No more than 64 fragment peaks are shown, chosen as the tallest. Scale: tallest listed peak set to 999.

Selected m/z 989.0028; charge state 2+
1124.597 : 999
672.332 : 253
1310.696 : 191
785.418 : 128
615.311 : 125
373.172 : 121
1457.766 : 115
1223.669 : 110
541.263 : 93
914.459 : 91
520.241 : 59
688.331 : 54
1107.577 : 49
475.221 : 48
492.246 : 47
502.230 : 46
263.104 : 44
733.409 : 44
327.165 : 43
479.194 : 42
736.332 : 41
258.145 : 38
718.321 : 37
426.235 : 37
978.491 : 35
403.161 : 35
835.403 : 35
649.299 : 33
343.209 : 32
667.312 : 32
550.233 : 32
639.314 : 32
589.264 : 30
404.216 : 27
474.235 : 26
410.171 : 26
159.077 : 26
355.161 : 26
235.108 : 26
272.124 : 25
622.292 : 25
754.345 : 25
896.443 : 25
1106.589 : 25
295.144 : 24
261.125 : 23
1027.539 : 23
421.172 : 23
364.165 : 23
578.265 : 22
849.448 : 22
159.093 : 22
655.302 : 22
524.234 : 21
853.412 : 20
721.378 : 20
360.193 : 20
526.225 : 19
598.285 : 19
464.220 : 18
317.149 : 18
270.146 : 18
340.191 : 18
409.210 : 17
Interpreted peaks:
159.077,b2
235.108,FS internal
258.145,b3
263.104,DF internal
272.124,GVD internal
295.144,FF internal
355.161,b4-H2O
373.172,b4
404.216,y4
410.171,DFF internal
492.246,a5
502.230,b5-H2O
520.241,b5
598.285,y6-NH3
615.311,y6
639.314,a6
649.299,b6-H2O
655.302,y7-NH3
667.312,b6
672.332,y7
736.332,b7-H2O
754.345,b7
785.418,y8
835.403,b8-H2O
853.412,b8
896.443,y9-H2O
914.459,y9
1027.539,y10
1106.589,y11-H2O
1107.577,y11-NH3
1124.597,y11
1223.669,y12
1310.696,y13
1457.766,y14
Top candidate: TGVDFFSVPIELGPNGAEK (99%)
Elemental formula: C90H137N21O29
Error: +1.0 ppm
Share of listed intensity explained: 76%
Bond coverage: 13 of 18
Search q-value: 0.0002
Species: Sordaria macrospora
Neutral mass: 1975.991 Da
Order not fixed by the main ion series: T1-G2, P14-N15, G16-K19

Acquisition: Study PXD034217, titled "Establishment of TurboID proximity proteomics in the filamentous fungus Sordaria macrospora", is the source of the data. Organism: Sordaria macrospora. The peptides come from proteins digested with trypsin. The instrument was Q Exactive HF. Fragment m/z values are singly charged equivalents where a charge could be assigned, and as recorded otherwise.